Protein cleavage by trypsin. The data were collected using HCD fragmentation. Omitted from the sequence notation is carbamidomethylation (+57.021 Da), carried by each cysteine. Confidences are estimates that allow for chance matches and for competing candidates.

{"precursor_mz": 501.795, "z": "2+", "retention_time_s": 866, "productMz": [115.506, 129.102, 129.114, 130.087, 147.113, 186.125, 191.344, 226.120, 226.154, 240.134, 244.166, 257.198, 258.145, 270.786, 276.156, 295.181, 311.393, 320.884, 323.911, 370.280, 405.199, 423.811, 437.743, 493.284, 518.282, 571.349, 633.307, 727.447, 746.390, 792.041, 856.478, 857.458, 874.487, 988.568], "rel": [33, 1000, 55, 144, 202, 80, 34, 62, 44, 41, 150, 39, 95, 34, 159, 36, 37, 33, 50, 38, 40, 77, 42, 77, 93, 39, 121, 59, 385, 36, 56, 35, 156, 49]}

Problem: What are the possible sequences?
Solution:
- KKIDLEEK (0.99)

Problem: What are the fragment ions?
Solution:
m/z 129.102: y1-H2O
m/z 130.087: y1-NH3
m/z 147.113: y1
m/z 257.198: b2
m/z 258.145: y2-H2O
m/z 276.156: y2
m/z 370.280: b3
m/z 405.199: y3
m/z 437.743: y7^2
m/z 493.284: p-NH3^2
m/z 518.282: y4
m/z 633.307: y5
m/z 746.390: y6
m/z 856.478: b7
m/z 857.458: y7-NH3
m/z 874.487: y7

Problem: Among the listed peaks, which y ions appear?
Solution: y1, y2, y3, y4, y5, y6 and y7.

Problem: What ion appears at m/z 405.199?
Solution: Ion: y3. m/z: 405.199. Corresponds to the last 3 residues (EEK), charge 1+.